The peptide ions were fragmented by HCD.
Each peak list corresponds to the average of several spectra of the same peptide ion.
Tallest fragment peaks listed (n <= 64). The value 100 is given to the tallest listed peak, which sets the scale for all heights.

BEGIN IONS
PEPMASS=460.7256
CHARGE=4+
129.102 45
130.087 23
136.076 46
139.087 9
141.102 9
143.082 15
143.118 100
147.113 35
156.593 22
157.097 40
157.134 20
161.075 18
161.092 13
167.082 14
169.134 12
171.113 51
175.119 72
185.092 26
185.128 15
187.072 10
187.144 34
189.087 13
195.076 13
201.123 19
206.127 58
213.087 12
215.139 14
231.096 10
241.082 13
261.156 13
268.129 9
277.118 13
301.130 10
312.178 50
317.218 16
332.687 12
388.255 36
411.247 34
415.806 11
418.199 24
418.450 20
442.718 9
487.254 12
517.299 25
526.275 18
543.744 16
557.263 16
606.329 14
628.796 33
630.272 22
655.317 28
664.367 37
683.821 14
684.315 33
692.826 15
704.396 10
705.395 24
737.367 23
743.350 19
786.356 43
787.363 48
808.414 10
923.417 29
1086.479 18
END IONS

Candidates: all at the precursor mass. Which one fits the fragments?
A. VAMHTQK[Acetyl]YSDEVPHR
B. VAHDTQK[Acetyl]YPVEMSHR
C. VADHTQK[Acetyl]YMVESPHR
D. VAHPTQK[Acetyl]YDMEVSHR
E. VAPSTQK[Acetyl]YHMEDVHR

E = VAPSTQK[Acetyl]YHMEDVHR. Matched ions (b and y): 5 for A, 5 for B, 5 for C, 5 for D and 16 for E.

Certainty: very high
Fragment ions: 143.12 a2 | 175.12 y1 | 206.13 y3(2+) | 171.11 b2 | 312.18 y2 | 136.08 Imm-Y | 786.36 y6 | 157.10 int. PS-28 | 411.25 y3 | 684.32 y10-17(2+) | 628.80 y9(2+) | 923.42 y7 | 655.32 y5 | 185.09 int. PS | 418.20 y13(4+) | 156.59 y2(2+) | 418.45 y13(4+)+i | 743.35 y11(2+) | 1086.48 y8 | 526.28 y4 | 557.26 y13(3+) | 543.74 y8(2+) | 692.83 y10(2+) | 683.82 y10-18(2+) | 167.08 int. PS-18 | 161.09 int. ST-28 | 189.09 int. ST | 487.25 int. STQK[Acetyl] | 301.13 int. YH